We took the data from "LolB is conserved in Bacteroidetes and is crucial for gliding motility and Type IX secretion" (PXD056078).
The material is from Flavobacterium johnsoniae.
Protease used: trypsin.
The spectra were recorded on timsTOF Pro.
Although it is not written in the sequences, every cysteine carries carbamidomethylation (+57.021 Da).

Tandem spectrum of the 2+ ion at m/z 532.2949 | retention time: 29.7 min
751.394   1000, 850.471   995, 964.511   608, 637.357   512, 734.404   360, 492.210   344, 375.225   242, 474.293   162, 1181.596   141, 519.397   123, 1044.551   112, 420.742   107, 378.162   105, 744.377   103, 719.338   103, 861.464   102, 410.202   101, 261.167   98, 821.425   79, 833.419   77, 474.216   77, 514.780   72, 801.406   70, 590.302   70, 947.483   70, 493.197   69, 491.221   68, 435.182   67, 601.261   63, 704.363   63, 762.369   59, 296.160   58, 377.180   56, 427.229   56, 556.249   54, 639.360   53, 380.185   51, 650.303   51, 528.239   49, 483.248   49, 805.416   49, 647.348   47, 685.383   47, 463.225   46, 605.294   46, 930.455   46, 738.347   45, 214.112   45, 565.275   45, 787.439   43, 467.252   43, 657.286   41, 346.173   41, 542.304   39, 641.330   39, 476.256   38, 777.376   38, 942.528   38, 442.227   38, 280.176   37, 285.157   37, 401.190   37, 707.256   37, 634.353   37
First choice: VNVNYVDLK (99%)
Modifications: none; Calculated mass: 1062.5710 Da; Matched intensity: 56%; Bonds covered: 6 of 8; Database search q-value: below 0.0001; From protein: RNA methyltransferase, TrmH family (SAMN05444388_101476, A0A1M5GMD2); Measured neutral mass: 1062.575 Da; Residues whose order the peaks leave open: D7-K9
Assigned peaks:
751.394	y6
850.471	y7
964.511	y8
637.357	y5
492.210	internal NYVD
375.225	y3
474.293	y4
410.202	b4-NH3
590.302	b5
947.483	y8-NH3
296.160	b3-NH3
377.180	internal VNY
427.229	b4